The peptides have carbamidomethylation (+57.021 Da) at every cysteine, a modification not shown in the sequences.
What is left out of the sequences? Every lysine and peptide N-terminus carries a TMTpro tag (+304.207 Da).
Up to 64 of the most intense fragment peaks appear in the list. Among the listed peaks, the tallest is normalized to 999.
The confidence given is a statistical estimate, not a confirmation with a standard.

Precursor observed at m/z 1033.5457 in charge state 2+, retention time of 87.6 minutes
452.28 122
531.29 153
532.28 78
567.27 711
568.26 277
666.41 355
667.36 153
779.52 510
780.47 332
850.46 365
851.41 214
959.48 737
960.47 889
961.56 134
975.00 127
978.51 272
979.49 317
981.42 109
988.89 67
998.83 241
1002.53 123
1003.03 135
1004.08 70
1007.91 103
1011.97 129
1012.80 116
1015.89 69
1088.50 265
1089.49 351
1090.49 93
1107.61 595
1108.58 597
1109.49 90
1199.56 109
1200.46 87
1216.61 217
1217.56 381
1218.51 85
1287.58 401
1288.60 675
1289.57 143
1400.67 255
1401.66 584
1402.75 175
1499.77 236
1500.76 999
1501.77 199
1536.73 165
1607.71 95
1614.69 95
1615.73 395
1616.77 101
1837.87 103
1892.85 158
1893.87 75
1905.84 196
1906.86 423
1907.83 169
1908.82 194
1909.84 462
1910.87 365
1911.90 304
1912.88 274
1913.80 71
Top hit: FDVLAQEPTTEAWVR
Estimated confidence: 0.99
Could also be: none in contention
Modifications: only the fixed ones
Molecular formula: C88[13C]7H145N21[15N]2O28
Error: -1.8 ppm
Explained intensity: 50%
Species: Streptomyces formicae
Measured neutral mass: 2065.077 Da
Residues whose order the peaks leave open: P8-E11, A12-R15
Ions assigned: 452.28 b1 | 531.29 y4 | 567.27 b2 | 568.26 b2 iso1 | 666.41 b3 | 667.36 b3 iso1 | 779.52 b4 | 780.47 b4 iso1 | 850.46 b5 | 851.41 b5 iso1 | 959.48 y8 | 960.47 b6-H2O | 978.51 b6 | 1088.50 y9 | 1089.49 b7-H2O | 1107.61 b7 | 1199.56 y10-NH3 | 1200.46 y10-NH3 iso1 | 1216.61 y10 | 1287.58 y11 | 1288.60 b9-NH3 | 1289.57 b9-NH3 iso1 | 1400.67 y12 | 1499.77 y13 | 1614.69 y14

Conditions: The sample analysed here came from Streptomyces formicae. Sample details: material: whole-cell biomass; medium: SFM agar; time: 5 days growth. Proteins were proteolysed with trypsin. Tandem mass spectra were obtained on Orbitrap Eclipse by means of CID fragmentation. MS2 resolution: low (0.5 m/z tolerance).